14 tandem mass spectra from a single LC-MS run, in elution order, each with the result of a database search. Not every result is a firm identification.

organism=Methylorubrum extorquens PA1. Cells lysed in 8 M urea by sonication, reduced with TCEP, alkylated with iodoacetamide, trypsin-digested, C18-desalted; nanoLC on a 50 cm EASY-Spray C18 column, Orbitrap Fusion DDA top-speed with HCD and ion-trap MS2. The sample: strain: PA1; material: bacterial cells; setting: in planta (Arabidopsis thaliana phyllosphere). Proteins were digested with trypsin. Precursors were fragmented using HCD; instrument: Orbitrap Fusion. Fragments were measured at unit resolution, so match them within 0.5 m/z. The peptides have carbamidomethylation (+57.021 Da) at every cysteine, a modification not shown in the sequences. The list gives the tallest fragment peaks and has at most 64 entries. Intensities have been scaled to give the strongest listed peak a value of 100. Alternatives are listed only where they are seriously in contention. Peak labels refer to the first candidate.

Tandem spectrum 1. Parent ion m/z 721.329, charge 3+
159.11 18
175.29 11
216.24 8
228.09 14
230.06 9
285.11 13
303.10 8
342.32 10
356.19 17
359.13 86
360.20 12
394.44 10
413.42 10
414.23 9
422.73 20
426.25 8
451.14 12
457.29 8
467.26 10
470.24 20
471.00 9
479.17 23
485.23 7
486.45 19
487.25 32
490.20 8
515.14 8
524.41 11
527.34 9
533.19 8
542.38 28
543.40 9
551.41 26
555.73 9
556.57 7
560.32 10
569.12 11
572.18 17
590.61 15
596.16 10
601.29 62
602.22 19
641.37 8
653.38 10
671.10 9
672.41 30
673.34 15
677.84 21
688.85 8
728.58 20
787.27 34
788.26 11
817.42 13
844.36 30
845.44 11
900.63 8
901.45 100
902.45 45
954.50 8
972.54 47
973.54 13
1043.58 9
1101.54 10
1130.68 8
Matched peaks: y(1) +R at 175.29, y(3) +PS at 359.13, y(4) +Q at 487.25, y(5) +N at 601.29, y(6) +A at 672.41, y(7) +N[Deamidated] at 787.27, y(7)^2 at 394.44, y(8) +G at 844.36, y(8)^2 at 422.73, y(9) +G at 901.45, y(10) +A at 972.54, y(11) +A at 1043.58, y(12) +S at 1130.68, b(4) at 303.10, b(9) at 817.42, b(12)^2 +TNS at 560.32, b(13)^2 +A at 596.16, y(4)-NH3 at 470.24, y(10)-H2O at 954.50, b(3)-H2O at 228.09, b(4)-H2O at 285.11, b(5)-H2O at 356.19, b(7)-H2O at 572.18, b(12)-H2O^2 at 551.41, y(3) 13C at 360.20, y(5) 13C at 602.22, y(7) 13C at 788.26, y(8) 13C at 845.44, y(10) 13C at 973.54
Peptide call: GSTGADTVQTNSAAGGN[Deamidated]ANQPSR [55%]; else GSTGADTVQTNSAAGGNAN[Deamidated]QPSR [40%]
These differ only in where the modification sits.
Species: Methylorubrum extorquens

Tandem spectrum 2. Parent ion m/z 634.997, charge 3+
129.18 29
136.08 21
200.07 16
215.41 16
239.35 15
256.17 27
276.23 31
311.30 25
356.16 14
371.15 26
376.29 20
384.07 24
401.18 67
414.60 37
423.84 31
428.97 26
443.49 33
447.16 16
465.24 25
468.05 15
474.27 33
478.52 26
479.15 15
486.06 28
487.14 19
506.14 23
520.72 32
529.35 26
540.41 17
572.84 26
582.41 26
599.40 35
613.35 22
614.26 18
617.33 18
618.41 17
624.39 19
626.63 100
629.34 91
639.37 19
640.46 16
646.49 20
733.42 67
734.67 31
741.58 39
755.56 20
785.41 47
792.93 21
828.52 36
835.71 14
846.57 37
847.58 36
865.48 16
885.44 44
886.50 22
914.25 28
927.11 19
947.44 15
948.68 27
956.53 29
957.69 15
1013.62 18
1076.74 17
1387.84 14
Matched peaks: y(2) +EK at 276.23, y(5) +EKL at 646.49, y(6) +S at 733.42, y(7) +L at 846.57, y(7)^2 at 423.84, y(8) +T at 947.44, y(8)^2 at 474.27, y(12)^2 at 639.37, b(2) +VR at 256.17, b(6) at 626.63, b(7) +N[Deamidated] at 741.58, b(8) +S at 828.52, b(8)^2 at 414.60, b(9) +G at 885.44, b(9)^2 at 443.49, b(10) +A at 956.53, b(10)^2 at 479.15, b(4)-NH3 at 465.24, b(7)^2 or y(3)-H2O at 371.15, b(11)^2 or y(10)-H2O^2 at 529.35, b(9) 13C at 886.50, b(10) 13C at 957.69
Peptide call: VRPESGN[Deamidated]SGATLSEKLEK [95%]

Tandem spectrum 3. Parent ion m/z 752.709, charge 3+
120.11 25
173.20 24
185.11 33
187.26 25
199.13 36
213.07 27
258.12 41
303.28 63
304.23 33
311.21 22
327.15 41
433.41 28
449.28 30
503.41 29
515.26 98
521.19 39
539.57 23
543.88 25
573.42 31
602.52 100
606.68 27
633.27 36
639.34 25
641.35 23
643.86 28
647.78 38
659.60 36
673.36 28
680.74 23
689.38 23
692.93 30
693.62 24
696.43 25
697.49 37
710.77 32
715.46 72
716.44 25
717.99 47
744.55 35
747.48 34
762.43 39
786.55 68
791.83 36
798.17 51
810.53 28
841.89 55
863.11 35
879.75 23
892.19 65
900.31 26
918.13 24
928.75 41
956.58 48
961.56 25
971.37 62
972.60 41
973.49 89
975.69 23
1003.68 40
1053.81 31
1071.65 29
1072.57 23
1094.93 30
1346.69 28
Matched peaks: y(3) +GAR at 303.28, y(5) +PD at 515.26, y(6) +S at 602.52, y(7) +L at 715.46, y(8) +A at 786.55, y(10) +GI at 956.58, y(11) +N[Deamidated] at 1071.65, y(15)^2 at 692.93, y(17)^2 +PI at 798.17, y(18)^2 +S at 841.89, y(19)^2 +T at 892.19, y(21)^2 +GT at 971.37, y(21)^3 at 647.78, b(4)^2 at 187.26, a(2) at 173.20, y(7) 13C at 716.44, y(11) 13C at 1072.57
Peptide call: EADGTTSPIKGGAN[Deamidated]GIALSPDGAR [95%]

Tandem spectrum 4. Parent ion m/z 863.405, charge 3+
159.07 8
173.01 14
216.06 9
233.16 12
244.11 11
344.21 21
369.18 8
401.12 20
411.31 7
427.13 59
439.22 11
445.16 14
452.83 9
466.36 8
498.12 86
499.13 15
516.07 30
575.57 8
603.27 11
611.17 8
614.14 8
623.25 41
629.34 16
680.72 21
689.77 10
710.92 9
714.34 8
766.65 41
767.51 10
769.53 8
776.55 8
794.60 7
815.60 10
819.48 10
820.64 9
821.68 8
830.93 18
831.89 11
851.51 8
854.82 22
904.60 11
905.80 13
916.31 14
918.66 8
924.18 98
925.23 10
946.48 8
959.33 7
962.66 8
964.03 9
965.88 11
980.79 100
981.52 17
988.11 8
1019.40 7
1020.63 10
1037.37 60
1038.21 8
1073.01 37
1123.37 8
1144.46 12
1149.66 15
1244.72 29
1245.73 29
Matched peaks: y(3) +TYR at 439.22, y(7) at 904.60, y(7)^2 at 452.83, y(10) +PNE at 1244.72, y(10)^2 at 623.25, y(11)^2 +D at 680.72, y(13)^2 +GD at 766.65, y(14)^2 +E at 830.93, y(15)^2 +W at 924.18, y(16)^2 +I at 980.79, y(17)^2 +I at 1037.37, y(18)^2 +A at 1073.01, y(19)^2 +T at 1123.37, b(2) +[Carbamyl]-GD at 216.06, b(3) +Q at 344.21, b(4) +T at 445.16, b(5) +A at 516.07, b(6) +I at 629.34, b(18)^2 at 1019.40, b(4)-H2O at 427.13, b(14)-H2O^2 at 769.53, a(7) at 714.34, imm. W at 159.07
Peptide call: [Carbamyl]-GDQTAIIWEGDDPNESKHITYR [75%]; else other [25%]

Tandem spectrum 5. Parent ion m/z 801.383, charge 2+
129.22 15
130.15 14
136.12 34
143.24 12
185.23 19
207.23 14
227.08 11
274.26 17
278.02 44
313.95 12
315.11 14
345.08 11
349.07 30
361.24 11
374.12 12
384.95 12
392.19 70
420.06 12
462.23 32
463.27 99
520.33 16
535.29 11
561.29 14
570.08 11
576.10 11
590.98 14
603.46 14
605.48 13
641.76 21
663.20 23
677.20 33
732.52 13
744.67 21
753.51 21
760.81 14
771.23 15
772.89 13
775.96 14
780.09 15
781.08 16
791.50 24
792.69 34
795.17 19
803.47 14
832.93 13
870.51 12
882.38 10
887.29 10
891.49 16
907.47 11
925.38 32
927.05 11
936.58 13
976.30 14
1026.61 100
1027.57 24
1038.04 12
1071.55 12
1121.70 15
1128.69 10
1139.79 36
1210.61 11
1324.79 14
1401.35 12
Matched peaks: y(3) +WEK at 462.23, y(5) +YK at 753.51, y(7) +GD at 925.38, y(8) +T at 1026.61, y(9) +I at 1139.79, y(10) +A at 1210.61, y(11) +N at 1324.79, y(11)^2 at 663.20, y(12)^2 +Y at 744.67, b(2) +[Carbamyl]-AY at 278.02, b(3) +N at 392.19, b(4) +A at 463.27, b(5) +I at 576.10, b(6) +T at 677.20, y(1)-H2O at 129.22, y(7)-H2O at 907.47, b(3)-H2O at 374.12, p-H2O^2 at 792.69, imm. Y at 136.12, y(8) 13C at 1027.57
Peptide call: [Carbamyl]-AYNAITGDYKWEK [85%]; else other [15%]

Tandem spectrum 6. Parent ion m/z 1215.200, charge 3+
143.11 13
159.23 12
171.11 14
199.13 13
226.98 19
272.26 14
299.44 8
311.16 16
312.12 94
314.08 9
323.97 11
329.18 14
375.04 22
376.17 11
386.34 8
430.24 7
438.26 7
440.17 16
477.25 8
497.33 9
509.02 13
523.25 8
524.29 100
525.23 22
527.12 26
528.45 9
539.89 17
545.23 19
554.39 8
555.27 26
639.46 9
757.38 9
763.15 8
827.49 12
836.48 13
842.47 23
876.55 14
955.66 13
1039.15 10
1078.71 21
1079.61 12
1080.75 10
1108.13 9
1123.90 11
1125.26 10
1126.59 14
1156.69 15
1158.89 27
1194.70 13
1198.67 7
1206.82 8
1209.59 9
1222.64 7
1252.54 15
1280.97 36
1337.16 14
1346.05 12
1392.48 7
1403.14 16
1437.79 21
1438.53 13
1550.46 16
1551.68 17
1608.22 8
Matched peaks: y(2) +HR at 312.12, y(4) +PN[Deamidated] at 524.29, y(5) +D at 639.46, y(10) at 1078.71, y(10)^2 at 539.89, y(16)^2 at 876.55, y(22)^2 at 1194.70, y(24)^2 +GD at 1280.97, y(29)^2 at 1550.46, y(32)^3 +GTD at 1125.26, y(33)^3 +T at 1158.89, b(2) +GL at 171.11, b(3) +T at 272.26, b(4) +G at 329.18, b(5) +T at 430.24, b(6) +D at 545.23, b(8)^2 +PE at 386.34, b(9) +A at 842.47, b(10) +I at 955.66, b(4)-H2O at 311.16, b(31)-H2O^2 at 1551.68, a(2) at 143.11, p-H2O^3 at 1209.59, y(4) 13C at 525.23, y(10) 13C at 1079.61
Peptide call: GLTGTDPEAIEGDSTFEGDVENETTPEGGVDPN[Deamidated]HR [90%]
Species: Methylorubrum extorquens

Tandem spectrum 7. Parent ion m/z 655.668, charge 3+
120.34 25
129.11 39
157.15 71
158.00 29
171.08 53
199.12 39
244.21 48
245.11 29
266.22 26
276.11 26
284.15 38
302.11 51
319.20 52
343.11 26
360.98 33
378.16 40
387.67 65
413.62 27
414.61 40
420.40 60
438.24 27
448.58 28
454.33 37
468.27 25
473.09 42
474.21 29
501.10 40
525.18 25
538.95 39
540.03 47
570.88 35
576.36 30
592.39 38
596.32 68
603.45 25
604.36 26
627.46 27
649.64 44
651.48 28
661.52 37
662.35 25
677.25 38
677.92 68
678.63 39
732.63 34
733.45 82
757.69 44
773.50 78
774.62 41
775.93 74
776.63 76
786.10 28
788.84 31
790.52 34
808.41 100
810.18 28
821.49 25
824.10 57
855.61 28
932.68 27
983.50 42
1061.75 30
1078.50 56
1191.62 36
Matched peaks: y(2) +HK at 284.15, y(5) +TYE at 677.25, y(6) +M at 808.41, y(9) +GNV at 1078.50, y(9)^2 at 540.03, y(10) +I at 1191.62, y(10)^2 at 596.32, y(14)^2 at 773.50, y(15)^2 +T at 824.10, y(16)^3 +K at 592.39, b(2) +[Carbamyl]-FK at 319.20, b(3) +T at 420.40, b(5) +PS at 604.36, b(9)^2 at 473.09, y(1)-H2O at 129.11, y(2)-H2O at 266.22, y(4) or a(5) at 576.36
Peptide call: [Carbamyl]-FKTPSGIIGNVMTYEHK [85%]; else other [15%]

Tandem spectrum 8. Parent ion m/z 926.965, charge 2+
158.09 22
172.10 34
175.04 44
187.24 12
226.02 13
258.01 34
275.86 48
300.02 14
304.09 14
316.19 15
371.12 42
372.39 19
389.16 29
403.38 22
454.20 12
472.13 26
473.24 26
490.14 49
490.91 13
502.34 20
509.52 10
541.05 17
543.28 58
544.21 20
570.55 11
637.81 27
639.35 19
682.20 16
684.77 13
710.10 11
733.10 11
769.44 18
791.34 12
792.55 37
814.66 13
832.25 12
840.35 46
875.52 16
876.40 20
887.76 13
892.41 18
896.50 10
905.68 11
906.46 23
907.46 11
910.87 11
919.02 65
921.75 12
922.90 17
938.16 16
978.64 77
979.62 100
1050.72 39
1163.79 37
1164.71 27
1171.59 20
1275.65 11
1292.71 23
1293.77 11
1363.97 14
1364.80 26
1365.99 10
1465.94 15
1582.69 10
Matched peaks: y(2) +ER at 304.09, y(3) +V at 403.38, y(4) +V at 502.34, y(5) +H at 639.35, y(8) +PLE at 978.64, y(10) +NA at 1163.79, y(11) +E at 1292.71, y(13)^2 +TA at 733.10, b(2) +[Carbamyl]-MT at 275.86, b(3) +L at 389.16, b(4) +T at 490.14, b(8) at 875.52, y(1)-NH3 at 158.09, y(11)-NH3 at 1275.65, b(2)-H2O at 258.01, b(3)-H2O at 371.12, b(4)-H2O at 472.13, b(5)-H2O at 543.28, y(1) or b(1) at 175.04, y(15)^2 or b(15)^2 at 840.35, b(5)-H2O 13C at 544.21, y(10) 13C at 1164.71, y(11) 13C at 1293.77
Peptide call: [Carbamyl]-MTLTAENAPLEHVVER [85%]; else other [15%]
Species: Methylorubrum extorquens

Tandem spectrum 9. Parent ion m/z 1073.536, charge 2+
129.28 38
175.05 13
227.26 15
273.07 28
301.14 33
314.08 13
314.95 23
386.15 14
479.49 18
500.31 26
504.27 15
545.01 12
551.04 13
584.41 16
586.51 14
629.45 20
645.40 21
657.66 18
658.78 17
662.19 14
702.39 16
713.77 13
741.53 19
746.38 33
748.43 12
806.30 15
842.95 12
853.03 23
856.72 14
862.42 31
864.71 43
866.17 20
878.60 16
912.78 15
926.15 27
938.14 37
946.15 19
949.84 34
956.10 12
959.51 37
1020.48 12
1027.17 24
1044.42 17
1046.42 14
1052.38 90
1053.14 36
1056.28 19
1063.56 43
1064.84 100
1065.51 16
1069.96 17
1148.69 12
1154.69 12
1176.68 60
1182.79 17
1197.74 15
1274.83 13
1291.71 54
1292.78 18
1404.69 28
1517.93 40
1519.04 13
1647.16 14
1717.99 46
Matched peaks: y(1) +R at 175.05, y(4) +ELS at 504.27, y(8) at 862.42, y(10) +NS at 1063.56, y(11) +I at 1176.68, y(12) +D at 1291.71, y(13) +I at 1404.69, y(14) +L at 1517.93, y(16) +AE at 1717.99, b(3) +[Carbamyl]-ADA at 301.14, b(5) +KA at 500.31, b(6) +E at 629.45, b(11) at 1197.74, a(3) at 273.07, p-H2O^2 at 1064.84, y(12) 13C at 1292.78, y(14) 13C at 1519.04
Peptide call: [Carbamyl]-ADAKAELIDINSASAEELSR [80%]; else other [20%]

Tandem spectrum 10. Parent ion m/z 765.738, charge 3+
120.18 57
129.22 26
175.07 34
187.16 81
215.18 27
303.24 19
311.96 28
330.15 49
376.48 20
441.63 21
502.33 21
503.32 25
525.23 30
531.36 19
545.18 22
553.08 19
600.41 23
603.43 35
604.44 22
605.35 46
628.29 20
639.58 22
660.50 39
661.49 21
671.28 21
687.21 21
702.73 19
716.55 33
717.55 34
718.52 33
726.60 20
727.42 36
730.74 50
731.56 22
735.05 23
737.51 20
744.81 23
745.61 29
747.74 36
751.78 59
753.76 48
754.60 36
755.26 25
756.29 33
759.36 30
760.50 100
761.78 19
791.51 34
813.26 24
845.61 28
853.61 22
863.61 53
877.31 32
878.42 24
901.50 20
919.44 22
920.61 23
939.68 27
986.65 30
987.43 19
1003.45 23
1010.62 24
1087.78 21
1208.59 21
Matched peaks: y(1) +R at 175.07, y(2) +K at 303.24, y(5) +NGE at 603.43, y(6) +I at 716.55, y(7) +F at 863.61, y(8) +F at 1010.62, y(14)^2 at 813.26, y(15)^2 +K at 877.31, b(9) at 986.65, b(10) +T at 1087.78, y(7)-H2O at 845.61, imm. F at 120.18
Peptide call: [Carbamyl]-GLDTLKVESTPTFFINGEKR [70%]; else other [30%]

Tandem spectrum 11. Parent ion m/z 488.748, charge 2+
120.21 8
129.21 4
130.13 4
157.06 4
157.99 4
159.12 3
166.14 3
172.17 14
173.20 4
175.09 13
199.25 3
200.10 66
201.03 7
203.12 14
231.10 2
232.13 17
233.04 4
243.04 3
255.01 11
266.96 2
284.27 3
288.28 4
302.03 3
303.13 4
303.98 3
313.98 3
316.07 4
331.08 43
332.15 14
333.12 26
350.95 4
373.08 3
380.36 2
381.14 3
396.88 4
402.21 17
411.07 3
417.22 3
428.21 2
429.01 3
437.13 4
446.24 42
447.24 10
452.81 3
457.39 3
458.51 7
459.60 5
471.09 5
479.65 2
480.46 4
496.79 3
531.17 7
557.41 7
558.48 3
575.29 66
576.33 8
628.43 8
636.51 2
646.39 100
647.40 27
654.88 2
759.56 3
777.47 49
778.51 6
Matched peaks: y(1) +R at 175.09, y(2) +G at 232.13, y(3) +T at 333.12, y(4) +L at 446.24, y(5) +E at 575.29, y(6) +A at 646.39, y(7) +M at 777.47, b(2) +[Carbamyl]-GV at 200.10, b(3) +M at 331.08, b(4) +A at 402.21, b(5) +E at 531.17, y(1)-H2O at 157.06, y(4)-H2O at 428.21, a(2) at 172.17, a(3) at 303.13, y(4) 13C at 447.24, y(5) 13C at 576.33, y(6) 13C at 647.40, y(7) 13C at 778.51
Peptide call: [Carbamyl]-GVMAELTGR [90%]
Species: Methylorubrum extorquens

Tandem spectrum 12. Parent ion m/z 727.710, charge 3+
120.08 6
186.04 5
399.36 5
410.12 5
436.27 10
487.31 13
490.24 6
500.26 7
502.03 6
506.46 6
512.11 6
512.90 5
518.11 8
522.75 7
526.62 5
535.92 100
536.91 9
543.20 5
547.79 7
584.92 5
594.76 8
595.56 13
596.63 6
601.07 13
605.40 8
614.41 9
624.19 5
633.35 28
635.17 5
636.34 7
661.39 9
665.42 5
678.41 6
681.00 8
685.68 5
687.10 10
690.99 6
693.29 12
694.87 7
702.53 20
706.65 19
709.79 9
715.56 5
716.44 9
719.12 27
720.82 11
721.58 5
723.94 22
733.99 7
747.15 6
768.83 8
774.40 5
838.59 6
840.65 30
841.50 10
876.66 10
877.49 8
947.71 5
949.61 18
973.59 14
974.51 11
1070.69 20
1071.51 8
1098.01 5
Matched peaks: y(8) at 876.66, y(9) +P at 973.59, y(9)^2 at 487.31, y(10) +P at 1070.69, y(10)^2 at 535.92, b(3) +[Carbamyl]-AHF at 399.36, b(4) +T at 500.26, b(7) +LLN at 840.65, y(6)-H2O at 716.44, b(5)-H2O at 595.56, imm. F at 120.08, b(5)-H2O 13C at 596.63, b(7) 13C at 841.50, y(9) 13C at 974.51, y(10) 13C at 1071.51
Peptide call: [Carbamyl]-AHFTLLNISAPPAAVAEMER [35%]; else other [65%]

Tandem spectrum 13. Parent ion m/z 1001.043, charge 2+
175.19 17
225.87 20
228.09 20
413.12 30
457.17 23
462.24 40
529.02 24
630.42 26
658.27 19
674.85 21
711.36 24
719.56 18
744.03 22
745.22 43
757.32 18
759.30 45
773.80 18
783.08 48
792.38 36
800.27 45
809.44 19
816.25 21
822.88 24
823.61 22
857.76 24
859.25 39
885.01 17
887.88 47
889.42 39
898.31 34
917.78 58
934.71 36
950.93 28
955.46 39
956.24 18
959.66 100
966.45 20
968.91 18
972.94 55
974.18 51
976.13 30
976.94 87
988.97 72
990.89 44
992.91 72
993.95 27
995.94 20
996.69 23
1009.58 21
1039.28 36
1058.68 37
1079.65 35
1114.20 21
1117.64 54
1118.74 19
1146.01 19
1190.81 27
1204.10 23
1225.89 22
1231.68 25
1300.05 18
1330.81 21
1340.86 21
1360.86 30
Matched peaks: y(1) +R at 175.19, y(6) at 630.42, y(10) at 988.97, y(11) +E at 1117.64, y(16)^2 at 859.25, y(9) or y(17)^2 at 887.88, y(11) 13C at 1118.74
Peptide call: LLGPLM[Oxidation]EIETAADLTGLAR at M+1 [90%]

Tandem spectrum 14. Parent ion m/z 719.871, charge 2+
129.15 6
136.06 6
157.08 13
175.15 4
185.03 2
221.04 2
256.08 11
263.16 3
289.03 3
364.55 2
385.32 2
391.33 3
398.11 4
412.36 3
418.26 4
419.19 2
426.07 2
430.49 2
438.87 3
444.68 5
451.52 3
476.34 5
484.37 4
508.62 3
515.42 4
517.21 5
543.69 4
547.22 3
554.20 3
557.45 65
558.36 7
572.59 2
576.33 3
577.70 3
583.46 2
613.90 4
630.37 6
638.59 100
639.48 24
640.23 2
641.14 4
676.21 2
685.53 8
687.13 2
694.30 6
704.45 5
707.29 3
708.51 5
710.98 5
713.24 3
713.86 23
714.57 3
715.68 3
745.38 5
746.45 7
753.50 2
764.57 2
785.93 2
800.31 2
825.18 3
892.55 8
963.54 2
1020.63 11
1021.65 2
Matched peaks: y(1) +R at 175.15, y(2) +N at 289.03, y(3) +E at 418.26, y(4) +V at 517.21, y(5) +I at 630.37, y(6) +D at 745.38, y(7) +F at 892.55, y(8) +A at 963.54, y(9) +G at 1020.63, b(1) +[Carbamyl]-I at 157.08, b(2) +V at 256.08, b(4) +YG at 476.34, b(5) +A at 547.22, b(6) +F at 694.30, a(1) at 129.15, a(3) at 391.33, imm. Y at 136.06
Peptide call: [Carbamyl]-IVYGAFDIVENR [90%]
Species: Methylorubrum extorquens